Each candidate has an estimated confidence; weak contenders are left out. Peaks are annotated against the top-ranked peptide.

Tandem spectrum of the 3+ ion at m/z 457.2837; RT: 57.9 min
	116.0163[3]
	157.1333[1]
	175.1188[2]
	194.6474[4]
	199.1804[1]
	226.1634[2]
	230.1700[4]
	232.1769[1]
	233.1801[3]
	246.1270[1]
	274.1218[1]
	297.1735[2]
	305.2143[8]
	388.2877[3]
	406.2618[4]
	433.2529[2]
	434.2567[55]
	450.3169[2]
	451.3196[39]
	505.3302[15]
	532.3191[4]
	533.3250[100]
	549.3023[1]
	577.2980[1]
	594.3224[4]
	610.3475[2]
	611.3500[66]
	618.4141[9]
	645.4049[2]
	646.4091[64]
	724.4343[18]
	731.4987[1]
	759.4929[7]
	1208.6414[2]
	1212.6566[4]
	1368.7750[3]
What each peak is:
226.1634  y1 2+
274.1218  int AAM
305.2143  tag ion
406.2618  a1
434.2567  b1
451.3196  y1
505.3302  a2
533.3250  b2
618.4141  a3
646.4091  b3
724.4343  y4
Peptide call: (tmtpro)-EVIAAMK(tmtpro) (likely, 80%)
Measured neutral mass: 1368.829 Da

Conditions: The sample is from Rattus norvegicus. Enzymatic digestion was performed using trypsin. Analysis was carried out on Q Exactive HF.